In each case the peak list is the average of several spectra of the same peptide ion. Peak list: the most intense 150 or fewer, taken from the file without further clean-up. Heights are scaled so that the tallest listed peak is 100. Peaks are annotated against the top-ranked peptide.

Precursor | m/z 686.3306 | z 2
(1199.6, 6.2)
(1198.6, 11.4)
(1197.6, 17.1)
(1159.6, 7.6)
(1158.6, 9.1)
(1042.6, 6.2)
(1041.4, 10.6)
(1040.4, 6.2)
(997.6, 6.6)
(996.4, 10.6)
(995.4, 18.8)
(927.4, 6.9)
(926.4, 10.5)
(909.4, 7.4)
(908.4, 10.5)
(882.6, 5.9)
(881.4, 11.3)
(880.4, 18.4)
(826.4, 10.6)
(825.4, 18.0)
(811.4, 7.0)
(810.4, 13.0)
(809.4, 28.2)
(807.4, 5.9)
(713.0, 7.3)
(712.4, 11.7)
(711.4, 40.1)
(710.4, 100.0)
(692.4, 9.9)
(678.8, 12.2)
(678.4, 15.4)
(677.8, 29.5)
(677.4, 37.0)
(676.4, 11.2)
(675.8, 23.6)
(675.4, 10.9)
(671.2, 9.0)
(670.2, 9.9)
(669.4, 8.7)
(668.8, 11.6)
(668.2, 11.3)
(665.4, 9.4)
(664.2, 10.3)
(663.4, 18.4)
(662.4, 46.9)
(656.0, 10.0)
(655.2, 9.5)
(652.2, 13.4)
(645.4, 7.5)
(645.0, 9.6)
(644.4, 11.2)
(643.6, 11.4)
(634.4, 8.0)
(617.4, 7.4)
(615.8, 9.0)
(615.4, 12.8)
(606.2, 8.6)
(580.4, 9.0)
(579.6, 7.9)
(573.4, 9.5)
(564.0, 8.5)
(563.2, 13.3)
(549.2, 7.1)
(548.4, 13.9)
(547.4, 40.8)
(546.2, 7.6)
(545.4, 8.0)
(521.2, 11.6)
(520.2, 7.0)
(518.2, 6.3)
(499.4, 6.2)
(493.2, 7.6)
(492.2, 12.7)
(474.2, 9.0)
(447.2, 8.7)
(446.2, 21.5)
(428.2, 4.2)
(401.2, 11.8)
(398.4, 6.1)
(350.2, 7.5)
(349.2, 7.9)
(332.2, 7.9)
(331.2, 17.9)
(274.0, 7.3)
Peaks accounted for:
331.2  y(3)
446.2  y(4)
547.4  y(5)
710.4  y(6)
809.4  y(7)
880.4  y(8)
995.4  y(9)
1158.6  y(10)
615.4  y(11)++
492.2  b(5)
563.2  b(6)
662.4  b(7)
825.4  b(8)
926.4  b(9)
1041.4  b(10)
1197.6  b(12)
428.2  y(4)-H2O
474.2  b(5)-H2O
807.4  b(8)-H2O
908.4  b(9)-H2O
349.2  a(4)
677.4  parent-H2O++
447.2  y(4) iso1
548.4  y(5) iso1
663.4  b(7) iso1
711.4  y(6) iso1
810.4  y(7) iso1
826.4  b(8) iso1
881.4  y(8) iso1
927.4  b(9) iso1
996.4  y(9) iso1
1042.6  b(10) iso1
1159.6  y(10) iso1
1198.6  b(12) iso1
Match: AAAYDAVYTDGVR
Reliability: 0.99
Modified residues: none
Elemental formula: C60H90N16O21
Calculated monoisotopic mass: 1370.6466 Da
Intensity explained: 57%
Bonds covered: 10 of 12
Order taken from the database: G11-V12

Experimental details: Sampled organism(s): Danio rerio. Which fragmentation method? CID. Expect fragment mass errors of up to 0.5 m/z.